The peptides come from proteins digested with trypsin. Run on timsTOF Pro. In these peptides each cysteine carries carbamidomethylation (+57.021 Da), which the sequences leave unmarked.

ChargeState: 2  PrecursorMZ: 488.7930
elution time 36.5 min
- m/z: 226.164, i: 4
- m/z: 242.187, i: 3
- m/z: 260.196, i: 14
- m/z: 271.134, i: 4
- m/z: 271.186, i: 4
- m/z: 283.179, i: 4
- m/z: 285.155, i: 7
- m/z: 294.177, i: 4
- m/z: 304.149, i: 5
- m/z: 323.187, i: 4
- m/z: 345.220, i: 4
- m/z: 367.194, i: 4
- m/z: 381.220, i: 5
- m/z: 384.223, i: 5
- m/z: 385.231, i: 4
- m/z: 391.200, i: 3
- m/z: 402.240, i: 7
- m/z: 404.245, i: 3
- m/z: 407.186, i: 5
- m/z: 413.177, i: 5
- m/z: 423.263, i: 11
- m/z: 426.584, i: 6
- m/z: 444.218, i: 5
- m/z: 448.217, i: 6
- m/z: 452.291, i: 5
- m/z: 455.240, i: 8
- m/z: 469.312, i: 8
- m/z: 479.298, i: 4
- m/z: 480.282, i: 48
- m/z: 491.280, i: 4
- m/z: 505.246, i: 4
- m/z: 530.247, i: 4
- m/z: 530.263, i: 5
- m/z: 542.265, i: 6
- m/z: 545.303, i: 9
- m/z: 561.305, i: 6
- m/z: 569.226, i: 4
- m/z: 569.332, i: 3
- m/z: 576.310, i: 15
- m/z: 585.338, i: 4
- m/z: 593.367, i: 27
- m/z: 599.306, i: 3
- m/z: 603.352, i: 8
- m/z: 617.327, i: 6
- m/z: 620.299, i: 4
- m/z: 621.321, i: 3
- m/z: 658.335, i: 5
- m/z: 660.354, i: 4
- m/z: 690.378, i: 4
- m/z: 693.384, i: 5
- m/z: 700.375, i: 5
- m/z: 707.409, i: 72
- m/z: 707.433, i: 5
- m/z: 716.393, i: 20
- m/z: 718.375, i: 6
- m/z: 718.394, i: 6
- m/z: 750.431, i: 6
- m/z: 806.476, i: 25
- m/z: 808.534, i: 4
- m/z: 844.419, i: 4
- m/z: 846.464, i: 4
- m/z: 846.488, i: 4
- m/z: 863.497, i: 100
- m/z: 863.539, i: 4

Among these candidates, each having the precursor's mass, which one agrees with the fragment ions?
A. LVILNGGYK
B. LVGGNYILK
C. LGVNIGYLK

C fits best. Per candidate, the matched b and y ions number 2 for A, 3 for B and 8 for C.

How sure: 99%
Fragment matches: 260.196 -> y2, 423.263 -> y3, 480.282 -> y4, 593.367 -> y5, 707.409 -> y6, 806.476 -> y7, 863.497 -> y8, 384.223 -> b4, 690.378 -> y6-17, 846.464 -> y8-17, 367.194 -> b4-17, 479.298 -> b5-18, 242.187 -> a3, 285.155 -> internal NIG, 448.217 -> internal NIGY